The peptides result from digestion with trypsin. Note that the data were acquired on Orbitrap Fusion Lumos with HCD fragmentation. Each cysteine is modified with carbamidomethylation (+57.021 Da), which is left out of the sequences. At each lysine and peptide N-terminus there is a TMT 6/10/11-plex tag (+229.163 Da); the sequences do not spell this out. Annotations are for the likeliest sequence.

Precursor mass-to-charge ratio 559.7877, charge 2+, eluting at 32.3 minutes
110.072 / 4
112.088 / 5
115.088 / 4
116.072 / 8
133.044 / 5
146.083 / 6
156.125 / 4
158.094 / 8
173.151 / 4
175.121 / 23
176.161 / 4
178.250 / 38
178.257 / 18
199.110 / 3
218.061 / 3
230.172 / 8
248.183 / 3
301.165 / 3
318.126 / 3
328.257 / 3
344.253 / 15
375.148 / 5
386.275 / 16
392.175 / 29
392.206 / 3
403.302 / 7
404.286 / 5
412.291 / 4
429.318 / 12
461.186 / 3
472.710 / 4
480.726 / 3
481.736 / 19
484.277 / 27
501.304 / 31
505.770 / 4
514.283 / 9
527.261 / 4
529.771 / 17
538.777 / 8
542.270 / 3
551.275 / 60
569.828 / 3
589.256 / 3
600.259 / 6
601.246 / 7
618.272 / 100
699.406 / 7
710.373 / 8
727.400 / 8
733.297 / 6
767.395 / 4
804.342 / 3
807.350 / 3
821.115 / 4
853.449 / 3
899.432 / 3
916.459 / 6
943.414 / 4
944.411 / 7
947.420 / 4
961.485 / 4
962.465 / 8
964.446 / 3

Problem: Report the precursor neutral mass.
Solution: Neutral mass: 1117.561 Da; formula: (m/z − 1.00728) × 2.

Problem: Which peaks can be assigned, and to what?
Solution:
* 175.121 = y1+ +R
* 392.175 = y3+ +GC
* 618.272 = y5+ +PE
* 733.297 = y6+ +D
* 386.275 = b1+ +R
* 501.304 = b2+ +D
* 727.400 = b4+ +PE
* 158.094 = y1-NH3+
* 318.126 = y2-NH3+
* 375.148 = y3-NH3+
* 600.259 = y5-H2O+
* 601.246 = y5-NH3+
* 484.277 = b2-NH3+
* 710.373 = b4-NH3+
* 767.395 = b5-NH3+
* 699.406 = a4+
* 551.275 = precursor-NH3++
* 218.061 = GC internal
* 112.088 = immonium R-NH3
* 133.044 = immonium C(cam)
* 230.172 = whole tag

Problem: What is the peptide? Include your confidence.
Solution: RDPEGCR (highly likely)

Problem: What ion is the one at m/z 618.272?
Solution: m/z 618.272: y5+, the last 5 residues (PEGCR), charge 1+.